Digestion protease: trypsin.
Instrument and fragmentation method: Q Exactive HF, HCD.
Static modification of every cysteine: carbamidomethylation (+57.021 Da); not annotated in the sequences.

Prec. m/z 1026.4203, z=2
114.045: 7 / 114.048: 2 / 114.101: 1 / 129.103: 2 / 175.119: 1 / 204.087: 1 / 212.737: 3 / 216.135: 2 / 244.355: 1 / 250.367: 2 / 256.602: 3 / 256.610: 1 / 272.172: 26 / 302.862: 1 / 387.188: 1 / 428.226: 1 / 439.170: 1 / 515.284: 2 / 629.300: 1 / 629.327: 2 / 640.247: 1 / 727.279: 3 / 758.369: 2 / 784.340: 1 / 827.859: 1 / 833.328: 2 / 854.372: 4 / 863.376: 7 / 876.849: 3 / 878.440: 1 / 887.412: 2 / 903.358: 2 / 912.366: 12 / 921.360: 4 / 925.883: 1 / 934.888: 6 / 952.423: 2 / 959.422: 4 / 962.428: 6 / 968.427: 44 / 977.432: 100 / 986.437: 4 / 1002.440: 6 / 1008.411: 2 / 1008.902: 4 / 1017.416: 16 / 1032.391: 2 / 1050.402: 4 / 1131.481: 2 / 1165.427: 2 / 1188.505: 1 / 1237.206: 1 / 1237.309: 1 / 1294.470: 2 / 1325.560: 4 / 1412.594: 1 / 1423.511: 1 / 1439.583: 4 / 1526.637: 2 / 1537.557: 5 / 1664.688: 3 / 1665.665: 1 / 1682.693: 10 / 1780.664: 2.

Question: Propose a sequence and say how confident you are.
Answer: {"IDASKNEEDEGHSNSS(+79.97)PR": "very strong"}

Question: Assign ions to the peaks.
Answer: 175.119 (y1); 272.172 (y2); 439.170 (y3); 640.247 (y5); 727.279 (y6); 921.360 (y8); 1050.402 (y9); 1165.427 (y10); 1294.470 (y11); 1423.511 (y12); 1537.557 (y13); 1665.665 (y14); 833.328 (y14²⁺); 876.849 (y15²⁺); 912.366 (y16²⁺); 387.188 (b4); 515.284 (b5); 629.327 (b6); 758.369 (b7); 887.412 (b8); 1002.440 (b9); 1131.481 (b10); 1188.505 (b11); 1325.560 (b12); 1412.594 (b13); 1526.637 (b14); 1780.664 (b16); 428.226 (y4-H3PO4); 629.300 (y6-H3PO4); 952.423 (y9-H3PO4); 1032.391 (y9-H2O); 1439.583 (y13-H3PO4); 784.340 (y14-H3PO4²⁺); 827.859 (y15-H3PO4²⁺); 863.376 (y16-H3PO4²⁺); 1682.693 (b16-H3PO4); 977.432 (parent-H3PO4²⁺); 1017.416 (parent-H2O²⁺); 216.135 (int. SK)

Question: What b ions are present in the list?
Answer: b4, b5, b6, b7, b8, b9, b10, b11, b12, b13, b14 and b16.